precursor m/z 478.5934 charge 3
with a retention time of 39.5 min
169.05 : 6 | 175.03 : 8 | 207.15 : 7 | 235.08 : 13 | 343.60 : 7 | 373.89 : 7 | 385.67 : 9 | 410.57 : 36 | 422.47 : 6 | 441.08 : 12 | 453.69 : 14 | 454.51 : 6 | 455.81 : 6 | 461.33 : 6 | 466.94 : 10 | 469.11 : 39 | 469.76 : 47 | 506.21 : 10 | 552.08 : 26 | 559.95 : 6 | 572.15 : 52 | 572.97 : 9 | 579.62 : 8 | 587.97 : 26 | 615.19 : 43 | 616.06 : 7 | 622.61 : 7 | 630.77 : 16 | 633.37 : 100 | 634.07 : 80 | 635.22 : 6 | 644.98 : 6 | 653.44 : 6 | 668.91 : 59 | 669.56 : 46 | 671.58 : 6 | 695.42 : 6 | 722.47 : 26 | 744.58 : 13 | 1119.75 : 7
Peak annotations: 169.05: b2 | 175.03: y1 | 410.57: y8++ or b8++ | 466.94: y9++ or b10++ | 615.19: y6 or b6 | 630.77: b13++ | 633.37: y12++ | 668.91: y13++
Interpretation: PADAFIGFGGNVIR, probability 0.55; or another sequence or form, probability 0.45

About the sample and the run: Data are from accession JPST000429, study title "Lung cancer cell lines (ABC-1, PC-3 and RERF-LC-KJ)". The sample was prepared from Homo sapiens. Sample details: strain: RERF-LC-KJ; material: cells; health: lung adenocarcinoma. Protease for the digest: trypsin. Acquired on LTQ Orbitrap with CID. MS2 resolution: low (0.5 m/z tolerance).